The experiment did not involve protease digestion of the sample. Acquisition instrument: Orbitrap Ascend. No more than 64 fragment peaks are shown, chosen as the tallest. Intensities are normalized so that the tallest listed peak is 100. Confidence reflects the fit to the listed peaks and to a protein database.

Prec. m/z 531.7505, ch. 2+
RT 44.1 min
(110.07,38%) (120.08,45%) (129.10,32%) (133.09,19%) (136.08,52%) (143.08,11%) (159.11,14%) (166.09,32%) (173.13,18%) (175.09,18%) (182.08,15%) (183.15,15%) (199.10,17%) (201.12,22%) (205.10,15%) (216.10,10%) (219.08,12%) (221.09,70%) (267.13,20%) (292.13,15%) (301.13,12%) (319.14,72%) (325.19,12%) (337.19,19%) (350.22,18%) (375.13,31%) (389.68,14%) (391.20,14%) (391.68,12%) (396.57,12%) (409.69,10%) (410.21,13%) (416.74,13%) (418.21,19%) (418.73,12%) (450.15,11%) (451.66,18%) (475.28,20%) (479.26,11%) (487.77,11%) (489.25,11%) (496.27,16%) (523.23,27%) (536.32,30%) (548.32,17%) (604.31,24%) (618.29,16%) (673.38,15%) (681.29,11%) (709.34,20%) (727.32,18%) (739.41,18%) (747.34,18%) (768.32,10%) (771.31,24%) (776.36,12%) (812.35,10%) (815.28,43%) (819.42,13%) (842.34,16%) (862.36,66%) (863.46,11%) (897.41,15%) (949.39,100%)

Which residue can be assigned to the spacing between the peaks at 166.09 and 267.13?
Gap: 101.04 | Match: threonine (T) | Residue mass: 101.05

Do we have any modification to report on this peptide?
No, none to report.

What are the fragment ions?
120.08  imm(F)
136.08  imm(Y)
166.09  y1
219.08  b2
267.13  y2
389.68  b7-H2O 2+
418.21  b4
523.23  precursor-NH3 2+
709.34  b6
897.41  b8

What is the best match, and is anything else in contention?
MSKAYQSTF
Confidence: 95%
Likely co-fragmented peptide: LSDEEAVHY, 2+, precursor 531.74. Ions: y1 182.08, b2 201.12, y2 319.14, y4 489.25, y5 618.29, y7 862.36, y8 949.39